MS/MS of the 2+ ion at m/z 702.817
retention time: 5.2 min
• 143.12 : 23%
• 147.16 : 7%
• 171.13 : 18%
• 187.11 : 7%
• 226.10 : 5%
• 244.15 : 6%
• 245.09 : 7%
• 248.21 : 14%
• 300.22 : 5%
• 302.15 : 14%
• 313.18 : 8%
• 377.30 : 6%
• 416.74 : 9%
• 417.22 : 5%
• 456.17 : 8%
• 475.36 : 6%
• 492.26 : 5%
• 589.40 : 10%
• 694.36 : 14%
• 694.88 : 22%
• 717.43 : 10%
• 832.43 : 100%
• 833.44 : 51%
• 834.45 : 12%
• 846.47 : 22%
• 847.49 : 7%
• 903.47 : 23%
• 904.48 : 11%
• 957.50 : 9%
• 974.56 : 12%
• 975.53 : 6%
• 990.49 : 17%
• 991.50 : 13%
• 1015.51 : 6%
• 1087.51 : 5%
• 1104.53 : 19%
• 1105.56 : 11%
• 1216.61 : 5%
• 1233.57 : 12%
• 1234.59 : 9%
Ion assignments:
- 147.16: y1
- 187.11: b2
- 248.21: y2
- 302.15: b3
- 475.36: y4
- 589.40: y5
- 717.43: y6
- 846.47: y7
- 847.49: y7 isotope
- 957.50: y8-NH3
- 974.56: y8
- 975.53: y8 isotope
Top candidate: ADDEQEQNNITK, firm, 99%
Mods: none; Chemical formula: C55H89N17O26; Calculated monoisotopic mass: 1403.6165 Da; Backbone bonds with an ion: 9 of 11; Protein's organism: Nitrosopumilus maritimus; Measured neutral mass: 1403.619 Da

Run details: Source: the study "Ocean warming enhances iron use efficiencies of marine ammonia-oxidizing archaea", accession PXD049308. Source species: Nitrosopumilus maritimus SCM1. Sample details: strain: SCM1; material: whole cells; medium: trace metal clean medium with 1 mM ammonia. Digestion was done with trypsin. Data acquired on Orbitrap Fusion. MS2 resolution: low (0.5 m/z tolerance).